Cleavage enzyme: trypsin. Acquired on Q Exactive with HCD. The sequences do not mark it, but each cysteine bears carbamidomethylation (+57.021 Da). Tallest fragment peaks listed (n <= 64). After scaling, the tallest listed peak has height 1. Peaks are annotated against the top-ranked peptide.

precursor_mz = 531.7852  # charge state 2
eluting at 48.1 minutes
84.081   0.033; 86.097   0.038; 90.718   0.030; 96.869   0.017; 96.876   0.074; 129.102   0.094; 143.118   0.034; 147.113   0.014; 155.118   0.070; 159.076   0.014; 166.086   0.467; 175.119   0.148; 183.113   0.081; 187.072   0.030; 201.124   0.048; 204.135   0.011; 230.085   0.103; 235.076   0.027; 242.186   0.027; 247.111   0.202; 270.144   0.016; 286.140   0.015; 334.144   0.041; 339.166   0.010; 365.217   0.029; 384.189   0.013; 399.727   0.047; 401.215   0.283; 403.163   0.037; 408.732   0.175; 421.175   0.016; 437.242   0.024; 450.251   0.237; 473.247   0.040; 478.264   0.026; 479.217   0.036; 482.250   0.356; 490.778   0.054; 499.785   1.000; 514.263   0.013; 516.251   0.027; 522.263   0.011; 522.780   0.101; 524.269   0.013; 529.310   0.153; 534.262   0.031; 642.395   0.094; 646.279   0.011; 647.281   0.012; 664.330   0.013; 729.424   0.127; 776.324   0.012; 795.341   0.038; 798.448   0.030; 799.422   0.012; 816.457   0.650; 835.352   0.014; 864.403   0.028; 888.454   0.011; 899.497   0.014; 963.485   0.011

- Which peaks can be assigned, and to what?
  175.12 y1 +R, 401.22 y3 +PE, 529.31 y4 +K, 642.40 y5 +L, 729.42 y6 +S, 365.22 y6^2+, 816.46 y7 +S, 408.73 y7^2+, 963.49 y8 +M(+15.99), 482.25 y8^2+, 247.11 b2 +VM(+15.99), 334.14 b3 +S, 421.18 b4 +S, 534.26 b5 +L, 888.45 b8 +KPE, 384.19 y3-NH3, 798.45 y7-H2O, 399.73 y7-H2O^2+, 899.50 y8-CH4SO, 450.25 y8-CH4SO^2+, 473.25 y8-H2O^2+, 183.11 b2-CH4SO, 270.14 b3-CH4SO, 403.16 b4-H2O, 516.25 b5-H2O, 499.79 prec-CH4SO^2+, 522.78 prec-H2O^2+, 201.12 SL internal, 235.08 M(+15.99)S internal, 242.19 LK internal, 84.08 immonium K-NH3, 86.10 immonium L/I

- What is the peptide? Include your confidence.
    VM(+15.99)SSLKPER | 0.99

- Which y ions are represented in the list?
  y1, y3, y4, y5, y6, y7 and y8.